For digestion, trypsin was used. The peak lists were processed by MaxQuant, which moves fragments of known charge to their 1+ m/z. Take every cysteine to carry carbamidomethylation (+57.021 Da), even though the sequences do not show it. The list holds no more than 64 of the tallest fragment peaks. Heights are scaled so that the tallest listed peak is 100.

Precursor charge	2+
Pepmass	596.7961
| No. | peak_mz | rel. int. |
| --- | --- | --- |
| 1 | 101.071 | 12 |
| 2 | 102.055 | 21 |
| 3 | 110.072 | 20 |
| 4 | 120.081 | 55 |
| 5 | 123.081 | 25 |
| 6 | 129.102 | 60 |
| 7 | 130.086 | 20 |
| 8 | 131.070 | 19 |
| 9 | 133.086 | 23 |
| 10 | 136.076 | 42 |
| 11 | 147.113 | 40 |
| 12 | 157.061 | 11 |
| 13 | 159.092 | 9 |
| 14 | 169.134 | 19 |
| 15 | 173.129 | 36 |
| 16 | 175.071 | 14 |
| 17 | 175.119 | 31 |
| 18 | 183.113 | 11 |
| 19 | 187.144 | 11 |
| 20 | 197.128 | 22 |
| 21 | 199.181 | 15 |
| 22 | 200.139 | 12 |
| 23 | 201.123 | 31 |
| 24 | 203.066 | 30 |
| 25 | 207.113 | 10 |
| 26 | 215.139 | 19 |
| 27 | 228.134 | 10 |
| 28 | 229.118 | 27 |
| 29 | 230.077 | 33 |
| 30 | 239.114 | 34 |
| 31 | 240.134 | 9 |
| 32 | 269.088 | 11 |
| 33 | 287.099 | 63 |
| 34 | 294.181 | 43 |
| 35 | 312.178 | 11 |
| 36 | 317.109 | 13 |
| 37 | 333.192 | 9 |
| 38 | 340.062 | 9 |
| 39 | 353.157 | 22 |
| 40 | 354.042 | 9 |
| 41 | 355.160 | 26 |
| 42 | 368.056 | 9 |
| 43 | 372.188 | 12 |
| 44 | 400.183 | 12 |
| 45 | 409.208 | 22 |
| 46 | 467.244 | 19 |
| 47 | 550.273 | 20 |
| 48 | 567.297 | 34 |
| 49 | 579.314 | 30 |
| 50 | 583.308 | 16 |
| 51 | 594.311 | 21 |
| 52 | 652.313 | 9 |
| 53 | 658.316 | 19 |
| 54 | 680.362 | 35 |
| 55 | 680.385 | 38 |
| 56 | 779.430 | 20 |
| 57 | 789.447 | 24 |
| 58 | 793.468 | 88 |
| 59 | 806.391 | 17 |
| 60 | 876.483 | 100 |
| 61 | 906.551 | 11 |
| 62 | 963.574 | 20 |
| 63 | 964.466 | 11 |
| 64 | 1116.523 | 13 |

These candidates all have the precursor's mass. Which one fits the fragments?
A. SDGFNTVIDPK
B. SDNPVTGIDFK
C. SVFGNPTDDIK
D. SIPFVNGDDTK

Option B: SDNPVTGIDFK.

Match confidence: confident, 99%
Interpreted peaks: 120.081 (imm(F)), 129.102 (y1-H2O), 130.086 (y1-NH3), 147.113 (y1), 175.071 (a2), 203.066 (b2), 294.181 (y2), 317.109 (b3), 409.208 (y3), 579.314 (y5), 583.308 (internal-PVTGID), 680.362 (y6), 779.430 (y7), 876.483 (y8)